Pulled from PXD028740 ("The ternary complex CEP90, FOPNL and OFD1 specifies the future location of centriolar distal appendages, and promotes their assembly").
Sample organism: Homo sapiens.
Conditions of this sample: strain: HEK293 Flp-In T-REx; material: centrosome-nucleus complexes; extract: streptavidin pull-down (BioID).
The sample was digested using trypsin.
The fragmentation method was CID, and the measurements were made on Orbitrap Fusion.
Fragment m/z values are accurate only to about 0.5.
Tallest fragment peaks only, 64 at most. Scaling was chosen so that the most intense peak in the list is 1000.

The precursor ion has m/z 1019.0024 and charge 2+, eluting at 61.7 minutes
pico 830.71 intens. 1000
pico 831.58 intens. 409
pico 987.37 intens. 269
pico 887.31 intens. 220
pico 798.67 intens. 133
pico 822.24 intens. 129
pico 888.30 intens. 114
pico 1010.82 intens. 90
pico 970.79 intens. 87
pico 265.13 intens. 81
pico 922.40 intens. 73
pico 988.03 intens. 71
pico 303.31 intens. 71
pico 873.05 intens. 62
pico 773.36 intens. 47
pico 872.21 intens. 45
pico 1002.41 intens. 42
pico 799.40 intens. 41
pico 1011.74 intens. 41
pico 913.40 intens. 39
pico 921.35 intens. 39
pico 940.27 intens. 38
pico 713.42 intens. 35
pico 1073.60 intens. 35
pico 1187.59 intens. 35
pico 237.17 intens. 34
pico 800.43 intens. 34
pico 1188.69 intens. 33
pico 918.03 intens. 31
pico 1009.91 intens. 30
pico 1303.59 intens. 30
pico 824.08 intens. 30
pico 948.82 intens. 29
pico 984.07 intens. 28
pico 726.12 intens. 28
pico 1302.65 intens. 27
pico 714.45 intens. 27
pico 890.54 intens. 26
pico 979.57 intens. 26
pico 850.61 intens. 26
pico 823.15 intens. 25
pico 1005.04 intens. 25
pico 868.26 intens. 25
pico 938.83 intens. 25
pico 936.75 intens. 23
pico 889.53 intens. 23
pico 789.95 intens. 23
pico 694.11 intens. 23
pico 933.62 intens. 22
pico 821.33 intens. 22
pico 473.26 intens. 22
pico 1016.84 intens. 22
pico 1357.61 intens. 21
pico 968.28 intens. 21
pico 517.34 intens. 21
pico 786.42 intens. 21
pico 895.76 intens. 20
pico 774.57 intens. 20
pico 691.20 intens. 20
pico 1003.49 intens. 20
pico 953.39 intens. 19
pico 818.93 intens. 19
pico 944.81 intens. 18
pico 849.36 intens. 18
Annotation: y2 +KR 303.31 | y4 +VD 517.34 | y6 +PV 713.42 | y9 +DSS 1002.41 | y10 +A 1073.60 | y11 +N 1187.59 | y12 +D 1302.65 | y15++ +PLM[+15.9949] 830.71 | b2 +TY 265.13 | a2 237.17 | a7 822.24 | y8 or y16++ 887.31 | precursor-NH3++ 1010.82 | y9 M+1 1003.49 | y11 M+1 1188.69
Matches:
1) TYIPLM[+15.9949]DNADSSPVVDKR, high
Elemental formula: C87H141N23O31S
Precursor error: +0.9 ppm
Explained intensity: 45%
Cleavages seen: 9 of 17
Protein: Kinectin (KTN1, Q86UP2)
Location: 232-249
Species: Homo sapiens
Precursor neutral mass: 2035.990 Da
Order not shown by the fragments: T1-Y2, P4-M6, D10-S12, P13-V14, V15-D16, K17-R18